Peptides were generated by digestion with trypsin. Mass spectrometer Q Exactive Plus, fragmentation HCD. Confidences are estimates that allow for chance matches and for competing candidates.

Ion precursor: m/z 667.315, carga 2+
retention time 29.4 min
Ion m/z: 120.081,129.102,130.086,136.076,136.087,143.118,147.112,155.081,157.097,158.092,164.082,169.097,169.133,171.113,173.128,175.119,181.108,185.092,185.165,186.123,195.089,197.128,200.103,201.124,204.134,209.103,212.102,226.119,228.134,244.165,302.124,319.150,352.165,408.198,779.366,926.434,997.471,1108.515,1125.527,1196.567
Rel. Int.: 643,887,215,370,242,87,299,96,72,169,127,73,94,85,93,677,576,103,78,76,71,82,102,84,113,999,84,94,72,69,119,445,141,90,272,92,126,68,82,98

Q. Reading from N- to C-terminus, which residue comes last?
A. R, arginine.

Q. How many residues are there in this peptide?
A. Residues: 12.

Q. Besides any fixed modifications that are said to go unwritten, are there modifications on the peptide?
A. None to report.

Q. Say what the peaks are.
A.
* 120.081 = imm(F)
* 157.097 = int(PS-CO)
* 158.092 = y1-NH3+
* 175.119 = y1+
* 181.108 = a2+
* 185.092 = int(PS)
* 200.103 = int(AQ)
* 209.103 = b2+
* 319.150 = b3-H2O+
* 408.198 = b4+
* 779.366 = y7+
* 926.434 = y8+
* 997.471 = y9+
* 1125.527 = y10+
* 1196.567 = y11+

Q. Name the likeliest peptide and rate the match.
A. HAQAFPSFGSER 99%

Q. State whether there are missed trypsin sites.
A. None.

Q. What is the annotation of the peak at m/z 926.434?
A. m/z 926.434 represents y8+, namely the last 8 residues (FPSFGSER), charge 1+.